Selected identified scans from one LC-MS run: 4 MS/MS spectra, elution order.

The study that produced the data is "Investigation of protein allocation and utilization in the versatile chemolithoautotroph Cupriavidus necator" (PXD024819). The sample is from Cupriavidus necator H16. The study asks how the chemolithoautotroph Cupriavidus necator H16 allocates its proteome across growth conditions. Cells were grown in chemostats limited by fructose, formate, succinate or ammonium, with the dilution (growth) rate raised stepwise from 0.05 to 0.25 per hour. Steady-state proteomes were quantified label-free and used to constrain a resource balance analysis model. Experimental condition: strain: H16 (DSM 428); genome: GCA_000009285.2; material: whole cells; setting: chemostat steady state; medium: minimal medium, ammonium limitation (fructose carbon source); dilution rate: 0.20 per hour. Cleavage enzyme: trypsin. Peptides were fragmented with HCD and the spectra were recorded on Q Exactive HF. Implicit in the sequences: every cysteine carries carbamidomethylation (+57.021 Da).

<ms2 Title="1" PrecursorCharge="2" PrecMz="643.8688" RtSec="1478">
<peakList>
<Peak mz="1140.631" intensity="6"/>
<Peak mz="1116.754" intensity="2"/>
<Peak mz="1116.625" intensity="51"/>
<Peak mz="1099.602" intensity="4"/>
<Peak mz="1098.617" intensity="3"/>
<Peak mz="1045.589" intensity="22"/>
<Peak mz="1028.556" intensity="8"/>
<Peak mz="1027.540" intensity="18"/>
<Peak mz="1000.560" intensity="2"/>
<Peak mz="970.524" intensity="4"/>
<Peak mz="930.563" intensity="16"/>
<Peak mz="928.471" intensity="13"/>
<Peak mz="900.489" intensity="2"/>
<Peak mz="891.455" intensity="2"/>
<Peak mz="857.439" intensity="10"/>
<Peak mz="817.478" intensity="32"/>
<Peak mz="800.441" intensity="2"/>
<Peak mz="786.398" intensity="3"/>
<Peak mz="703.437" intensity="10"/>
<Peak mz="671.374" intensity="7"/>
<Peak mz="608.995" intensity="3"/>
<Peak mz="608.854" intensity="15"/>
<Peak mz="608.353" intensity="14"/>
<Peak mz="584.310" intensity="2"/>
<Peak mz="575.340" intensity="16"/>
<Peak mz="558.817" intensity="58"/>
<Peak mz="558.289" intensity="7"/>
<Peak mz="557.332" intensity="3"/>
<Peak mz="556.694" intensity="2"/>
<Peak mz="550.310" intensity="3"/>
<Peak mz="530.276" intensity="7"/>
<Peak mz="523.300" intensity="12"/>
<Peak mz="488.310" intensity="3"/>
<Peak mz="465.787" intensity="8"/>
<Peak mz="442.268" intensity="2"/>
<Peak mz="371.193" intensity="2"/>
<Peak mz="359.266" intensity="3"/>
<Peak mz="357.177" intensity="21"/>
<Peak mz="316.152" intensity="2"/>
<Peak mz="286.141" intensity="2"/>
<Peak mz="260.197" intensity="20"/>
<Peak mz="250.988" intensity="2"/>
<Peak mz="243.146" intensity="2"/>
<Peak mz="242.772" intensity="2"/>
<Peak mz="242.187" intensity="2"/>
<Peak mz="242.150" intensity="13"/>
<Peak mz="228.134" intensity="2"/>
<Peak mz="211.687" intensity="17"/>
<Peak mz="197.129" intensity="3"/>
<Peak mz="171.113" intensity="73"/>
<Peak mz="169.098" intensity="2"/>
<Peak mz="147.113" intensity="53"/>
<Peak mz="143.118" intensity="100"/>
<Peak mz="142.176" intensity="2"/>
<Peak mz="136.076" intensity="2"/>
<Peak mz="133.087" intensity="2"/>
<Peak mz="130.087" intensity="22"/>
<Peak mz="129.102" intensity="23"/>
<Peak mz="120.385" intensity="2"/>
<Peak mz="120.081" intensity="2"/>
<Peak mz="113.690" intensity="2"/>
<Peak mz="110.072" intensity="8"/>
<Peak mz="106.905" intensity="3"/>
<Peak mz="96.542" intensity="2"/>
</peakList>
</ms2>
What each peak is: 129.102 [y1-H2O], 130.087 [y1-NH3], 143.118 [a2], 147.113 [y1], 171.113 [b2], 228.134 [int. IN], 242.150 [b3], 242.187 [y2-H2O], 243.146 [int. NK], 260.197 [y2], 286.141 [int. VAD], 316.152 [int. SEV], 357.177 [b4], 359.266 [y3], 465.787 [y8++], 488.310 [y4], 523.300 [y9++], 550.310 [y10-NH3++], 557.332 [y5-H2O], 558.817 [y10++], 575.340 [y5], 584.310 [b6], 608.353 [y11++], 608.854 [y11++ 13C], 703.437 [y6], 817.478 [y7], 928.471 [b9], 930.563 [y8], 1027.540 [b10], 1028.556 [y9-NH3], 1045.589 [y9], 1098.617 [y10-H2O], 1099.602 [y10-NH3], 1116.625 [y10], 1140.631 [b11]
Assignment: AVADINKSEVIK
Confidence: secure, 99%
Mass error: -0.9 ppm
Cleavages seen: 11 of 11

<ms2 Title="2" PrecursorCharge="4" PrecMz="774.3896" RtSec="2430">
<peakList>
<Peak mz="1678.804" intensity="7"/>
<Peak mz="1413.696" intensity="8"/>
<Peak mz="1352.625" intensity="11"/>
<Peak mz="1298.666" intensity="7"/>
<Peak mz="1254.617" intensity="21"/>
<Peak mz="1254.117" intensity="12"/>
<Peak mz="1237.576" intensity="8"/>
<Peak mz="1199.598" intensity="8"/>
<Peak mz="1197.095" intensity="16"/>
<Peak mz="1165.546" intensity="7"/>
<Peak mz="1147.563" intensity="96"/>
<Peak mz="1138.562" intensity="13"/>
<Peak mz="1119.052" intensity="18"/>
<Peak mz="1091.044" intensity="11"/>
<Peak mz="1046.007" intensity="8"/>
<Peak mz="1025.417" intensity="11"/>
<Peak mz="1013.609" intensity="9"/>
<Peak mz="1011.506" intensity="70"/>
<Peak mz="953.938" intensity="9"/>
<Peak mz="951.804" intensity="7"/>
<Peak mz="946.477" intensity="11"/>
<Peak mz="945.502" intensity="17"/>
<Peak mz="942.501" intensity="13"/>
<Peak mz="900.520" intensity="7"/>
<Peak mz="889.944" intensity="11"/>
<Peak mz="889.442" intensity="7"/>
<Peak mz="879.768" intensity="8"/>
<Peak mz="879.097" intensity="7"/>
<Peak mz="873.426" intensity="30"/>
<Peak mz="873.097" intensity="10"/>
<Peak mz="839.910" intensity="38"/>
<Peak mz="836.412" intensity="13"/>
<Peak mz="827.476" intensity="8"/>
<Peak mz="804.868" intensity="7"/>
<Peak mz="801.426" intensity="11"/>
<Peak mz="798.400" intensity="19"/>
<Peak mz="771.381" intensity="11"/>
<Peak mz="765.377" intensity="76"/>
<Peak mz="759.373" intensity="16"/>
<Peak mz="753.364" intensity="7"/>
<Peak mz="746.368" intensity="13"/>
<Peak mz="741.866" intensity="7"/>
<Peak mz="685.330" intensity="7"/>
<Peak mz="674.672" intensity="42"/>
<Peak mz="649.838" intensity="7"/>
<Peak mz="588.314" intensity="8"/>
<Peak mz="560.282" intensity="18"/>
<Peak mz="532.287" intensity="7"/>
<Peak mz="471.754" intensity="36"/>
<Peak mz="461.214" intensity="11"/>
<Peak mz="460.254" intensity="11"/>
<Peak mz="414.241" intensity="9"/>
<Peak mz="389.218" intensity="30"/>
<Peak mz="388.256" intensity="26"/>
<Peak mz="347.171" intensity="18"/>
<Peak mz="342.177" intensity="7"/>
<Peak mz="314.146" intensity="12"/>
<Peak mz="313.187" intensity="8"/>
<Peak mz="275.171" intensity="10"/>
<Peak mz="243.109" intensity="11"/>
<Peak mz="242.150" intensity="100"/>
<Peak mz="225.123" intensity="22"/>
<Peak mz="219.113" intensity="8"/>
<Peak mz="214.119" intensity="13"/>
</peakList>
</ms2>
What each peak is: 214.119 [int. NV], 219.113 [int. FA], 225.123 [b2-NH3], 242.150 [b2], 243.109 [int. QN], 275.171 [y3], 314.146 [int. AQN], 342.177 [int. QNV], 347.171 [int. QFA], 388.256 [y4], 389.218 [b3], 414.241 [y8++], 460.254 [b4], 461.214 [int. FAQN], 471.754 [y9++], 560.282 [y16+++], 588.314 [b5], 649.838 [y13++], 674.672 [y19+++], 685.330 [b6-NH3], 746.368 [y22+++], 765.377 [y23+++], 771.381 [y15++], 798.400 [y24+++], 801.426 [b7], 827.476 [y8], 836.412 [y25+++], 839.910 [y16++], 879.097 [y26+++], 889.442 [y17++], 889.944 [y17++ 13C], 942.501 [y9], 951.804 [y28+++], 1011.506 [y19++], 1119.052 [y22++], 1138.562 [y23-H2O++], 1147.563 [y23++], 1197.095 [y24++], 1199.598 [y12], 1254.117 [y25++], 1254.617 [y25++ 13C], 1298.666 [y13], 1413.696 [y14], 1678.804 [y16]
Assignment: LQFAQNVGGGTPFVHQDVAADDRPADIAGK
Confidence: secure, 99%
Mass error: +0.8 ppm
Cleavages seen: 18 of 29

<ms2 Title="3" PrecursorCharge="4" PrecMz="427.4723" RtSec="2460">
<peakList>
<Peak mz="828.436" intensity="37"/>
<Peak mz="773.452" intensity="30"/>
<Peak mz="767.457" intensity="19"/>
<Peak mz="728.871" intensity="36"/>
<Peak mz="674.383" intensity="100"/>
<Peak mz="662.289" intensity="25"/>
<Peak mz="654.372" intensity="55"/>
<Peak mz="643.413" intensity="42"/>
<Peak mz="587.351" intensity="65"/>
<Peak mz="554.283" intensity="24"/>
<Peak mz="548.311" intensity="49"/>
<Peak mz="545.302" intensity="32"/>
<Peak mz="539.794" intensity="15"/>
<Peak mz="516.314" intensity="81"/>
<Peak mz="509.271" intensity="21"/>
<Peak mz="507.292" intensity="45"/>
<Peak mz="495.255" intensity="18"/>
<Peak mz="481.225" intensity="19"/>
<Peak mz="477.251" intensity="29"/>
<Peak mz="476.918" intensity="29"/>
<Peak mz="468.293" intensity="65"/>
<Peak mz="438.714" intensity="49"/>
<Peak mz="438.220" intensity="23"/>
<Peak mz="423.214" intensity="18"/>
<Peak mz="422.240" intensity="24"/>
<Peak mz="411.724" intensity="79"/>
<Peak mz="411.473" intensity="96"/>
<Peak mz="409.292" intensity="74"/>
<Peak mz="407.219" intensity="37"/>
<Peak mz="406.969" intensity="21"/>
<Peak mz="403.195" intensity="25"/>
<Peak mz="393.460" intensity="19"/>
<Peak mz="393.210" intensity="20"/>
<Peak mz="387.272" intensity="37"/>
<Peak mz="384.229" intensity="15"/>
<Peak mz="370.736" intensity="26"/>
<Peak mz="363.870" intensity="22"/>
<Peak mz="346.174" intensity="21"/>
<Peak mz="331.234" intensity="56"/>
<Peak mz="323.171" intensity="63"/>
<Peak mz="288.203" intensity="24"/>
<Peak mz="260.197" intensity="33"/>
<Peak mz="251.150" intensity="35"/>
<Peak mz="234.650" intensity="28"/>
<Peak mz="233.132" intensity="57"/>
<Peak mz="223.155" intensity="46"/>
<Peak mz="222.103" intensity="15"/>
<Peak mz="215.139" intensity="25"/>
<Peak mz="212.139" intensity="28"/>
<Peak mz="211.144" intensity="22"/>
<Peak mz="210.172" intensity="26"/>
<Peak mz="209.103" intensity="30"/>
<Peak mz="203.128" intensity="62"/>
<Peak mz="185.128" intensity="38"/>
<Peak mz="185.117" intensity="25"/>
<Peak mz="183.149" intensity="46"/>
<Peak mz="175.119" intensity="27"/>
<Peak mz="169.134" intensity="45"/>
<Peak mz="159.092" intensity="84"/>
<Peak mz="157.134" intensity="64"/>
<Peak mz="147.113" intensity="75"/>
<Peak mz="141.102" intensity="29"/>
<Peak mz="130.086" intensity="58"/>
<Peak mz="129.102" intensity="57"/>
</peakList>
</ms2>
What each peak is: 129.102 [y1-H2O], 130.086 [y1-NH3], 147.113 [y1], 159.092 [W immonium], 233.132 [a2], 234.650 [y4++], 260.197 [y2], 331.234 [y3], 363.870 [y9+++], 384.229 [y6++], 411.473 [precursor-CH4SO++++], 411.724 [precursor-CH4SO++++ 13C], 423.214 [precursor-NH3++++], 468.293 [y4], 545.302 [y9++], 554.283 [b5-CH4SO], 654.372 [y5], 767.457 [y6]
Assignment: M(ox)IELDHNALWHALK
Confidence: secure, 99%
Mass error: -0.5 ppm
Cleavages seen: 7 of 13

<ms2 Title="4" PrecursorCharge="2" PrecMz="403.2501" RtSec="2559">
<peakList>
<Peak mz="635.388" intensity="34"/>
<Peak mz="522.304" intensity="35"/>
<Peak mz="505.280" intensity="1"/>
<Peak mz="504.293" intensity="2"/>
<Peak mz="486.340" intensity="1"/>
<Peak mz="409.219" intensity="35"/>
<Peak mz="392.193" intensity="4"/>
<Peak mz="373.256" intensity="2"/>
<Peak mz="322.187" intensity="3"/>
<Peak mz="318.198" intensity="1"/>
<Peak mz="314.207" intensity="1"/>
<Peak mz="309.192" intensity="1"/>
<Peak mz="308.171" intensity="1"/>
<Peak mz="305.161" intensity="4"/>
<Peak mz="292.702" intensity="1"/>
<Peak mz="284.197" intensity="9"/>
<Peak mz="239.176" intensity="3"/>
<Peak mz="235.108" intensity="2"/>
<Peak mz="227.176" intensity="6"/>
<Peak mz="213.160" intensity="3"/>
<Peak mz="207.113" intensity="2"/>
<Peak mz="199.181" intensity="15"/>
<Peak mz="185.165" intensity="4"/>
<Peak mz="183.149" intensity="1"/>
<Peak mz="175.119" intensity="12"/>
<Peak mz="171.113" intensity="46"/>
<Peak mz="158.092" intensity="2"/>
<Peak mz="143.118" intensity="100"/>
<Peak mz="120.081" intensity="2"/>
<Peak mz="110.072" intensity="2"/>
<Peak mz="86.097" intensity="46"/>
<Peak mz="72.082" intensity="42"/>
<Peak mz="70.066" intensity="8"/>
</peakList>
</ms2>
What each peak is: 72.082 [V immonium], 86.097 [L/I immonium], 120.081 [F immonium], 143.118 [a2], 158.092 [y1-NH3], 171.113 [b2], 175.119 [y1], 185.165 [int. VL-CO], 199.181 [int. LL-CO], 207.113 [int. SF-CO], 213.160 [int. VL], 227.176 [int. LL], 235.108 [int. SF], 284.197 [b3], 305.161 [y2-NH3], 309.192 [y5-H2O++], 314.207 [int. LLS], 318.198 [y5++], 322.187 [y2], 392.193 [y3-NH3], 409.219 [y3], 504.293 [y4-H2O], 505.280 [y4-NH3], 522.304 [y4], 635.388 [y5]
Assignment: AVLLSFR
Confidence: secure, 99%
Mass error: -0.2 ppm
Cleavages seen: 5 of 6